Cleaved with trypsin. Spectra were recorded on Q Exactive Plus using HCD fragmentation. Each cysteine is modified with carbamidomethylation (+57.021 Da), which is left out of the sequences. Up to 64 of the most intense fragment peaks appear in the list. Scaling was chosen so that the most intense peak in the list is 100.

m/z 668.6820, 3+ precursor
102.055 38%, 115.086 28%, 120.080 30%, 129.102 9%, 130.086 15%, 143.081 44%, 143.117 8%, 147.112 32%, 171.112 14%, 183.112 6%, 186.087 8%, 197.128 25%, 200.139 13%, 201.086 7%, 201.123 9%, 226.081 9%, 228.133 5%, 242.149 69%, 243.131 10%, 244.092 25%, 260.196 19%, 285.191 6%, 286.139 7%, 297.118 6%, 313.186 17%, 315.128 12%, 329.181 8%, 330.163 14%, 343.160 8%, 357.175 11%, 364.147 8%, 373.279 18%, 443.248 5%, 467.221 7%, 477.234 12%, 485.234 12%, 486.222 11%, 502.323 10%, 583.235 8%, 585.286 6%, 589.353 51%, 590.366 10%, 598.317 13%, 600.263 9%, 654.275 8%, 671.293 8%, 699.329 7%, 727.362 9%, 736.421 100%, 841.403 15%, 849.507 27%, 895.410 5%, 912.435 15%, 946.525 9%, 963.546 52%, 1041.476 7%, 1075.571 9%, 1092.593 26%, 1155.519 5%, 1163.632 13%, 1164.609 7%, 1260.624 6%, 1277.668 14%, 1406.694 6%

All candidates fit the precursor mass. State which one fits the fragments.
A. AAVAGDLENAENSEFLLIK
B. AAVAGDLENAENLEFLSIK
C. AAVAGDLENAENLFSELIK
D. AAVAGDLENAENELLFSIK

It's C: AAVAGDLENAENLFSELIK. Compare the matched b and y ions: 19 for A, 19 for B, 21 for C and 18 for D.

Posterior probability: 99%
Fragment assignments: 147.112 (y1) | 260.196 (y2) | 373.279 (y3) | 502.323 (y4) | 589.353 (y5) | 736.421 (y6) | 849.507 (y7) | 963.546 (y8) | 1092.593 (y9) | 1163.632 (y10) | 1277.668 (y11) | 143.081 (b2) | 242.149 (b3) | 313.186 (b4) | 485.234 (b6) | 598.317 (b7) | 727.362 (b8) | 841.403 (b9) | 912.435 (b10) | 1041.476 (b11) | 1155.519 (b12) | 129.102 (y1-H2O) | 130.086 (y1-NH3) | 946.525 (y8-NH3) | 1075.571 (y9-NH3) | 467.221 (b6-H2O) | 895.410 (b10-NH3) | 115.086 (a2) | 285.191 (a4) | 143.117 (int(AV-CO)) | 171.112 (int(AV)) | 186.087 (int(NA)) | 200.139 (int(NL-CO)) | 201.086 (int(AE)) | 226.081 (int(EN-H2O)) | 228.133 (int(NL)) | 243.131 (int(LE)) | 244.092 (int(EN)) | 286.139 (int(GDL)) | 297.118 (int(ENA-H2O)) | 315.128 (int(ENA)) | 330.163 (int(SEL)) | 343.160 (int(VAGD)) | 357.175 (int(LEN)) | 364.147 (int(FSE)) | 443.248 (int(SELI)) | 477.234 (int(LFSE)) | 102.055 (imm E) | 120.080 (imm F)